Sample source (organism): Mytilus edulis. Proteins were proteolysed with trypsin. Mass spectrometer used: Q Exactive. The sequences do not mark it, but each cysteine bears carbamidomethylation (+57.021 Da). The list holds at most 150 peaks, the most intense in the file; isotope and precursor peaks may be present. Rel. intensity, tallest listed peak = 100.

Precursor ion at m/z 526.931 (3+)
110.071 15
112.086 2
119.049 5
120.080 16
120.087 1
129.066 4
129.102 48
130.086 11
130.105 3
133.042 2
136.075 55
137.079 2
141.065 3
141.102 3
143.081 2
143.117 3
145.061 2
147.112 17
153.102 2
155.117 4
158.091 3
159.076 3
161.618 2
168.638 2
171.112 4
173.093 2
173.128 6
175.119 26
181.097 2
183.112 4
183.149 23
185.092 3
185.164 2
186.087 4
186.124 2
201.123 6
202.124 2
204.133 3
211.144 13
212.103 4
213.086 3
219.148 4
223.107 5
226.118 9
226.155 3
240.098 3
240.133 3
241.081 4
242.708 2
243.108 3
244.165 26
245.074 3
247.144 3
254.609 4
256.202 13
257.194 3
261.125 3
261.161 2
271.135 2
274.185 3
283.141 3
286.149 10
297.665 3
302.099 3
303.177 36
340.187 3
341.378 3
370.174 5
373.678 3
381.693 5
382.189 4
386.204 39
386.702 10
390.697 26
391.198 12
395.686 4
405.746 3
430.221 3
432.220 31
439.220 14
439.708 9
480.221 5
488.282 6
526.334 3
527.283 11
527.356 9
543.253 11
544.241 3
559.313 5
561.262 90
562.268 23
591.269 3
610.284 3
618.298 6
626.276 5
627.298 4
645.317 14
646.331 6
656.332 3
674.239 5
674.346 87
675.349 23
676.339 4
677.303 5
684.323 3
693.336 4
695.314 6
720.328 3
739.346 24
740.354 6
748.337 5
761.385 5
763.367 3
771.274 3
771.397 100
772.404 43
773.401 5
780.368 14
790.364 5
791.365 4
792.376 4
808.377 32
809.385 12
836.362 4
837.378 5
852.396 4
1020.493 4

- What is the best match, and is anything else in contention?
  KKDEGSYPLEEQR, probability 99%

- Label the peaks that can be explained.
  y_6+	771.397
y_4+	561.262
y_5+	674.346
imm Y	136.075
b_2++	129.102
y_6+ M+1	772.404
y_6++	386.204
y_2+	303.177
b_7+	808.377
y_3+	432.220
y_1+	175.119
y_5+ M+1	675.349
y_4+ M+1	562.268
int(PL-CO)	183.149
b_6+	645.317
int(PL)	211.144
b_7+ M+1	809.385
y_4-H2O+	543.253
y_2-NH3+	286.149
y_6++ M+1	386.702
b_7-H2O+	790.364
y_6+ M+2	773.401
b_7-H2O++	395.686
b_7-H2O+ M+1	791.365
int(YP)	261.125
y_4-NH3+	544.241
int(DEG)	302.099
int(DE)	245.074
y_5-H2O+	656.332
y_1-NH3+	158.091
int(PLE)	340.187
b_2+	257.194
b_5-NH3++	271.135
imm Y M+1	137.079
int(GS)	145.061
imm R-NH3	112.086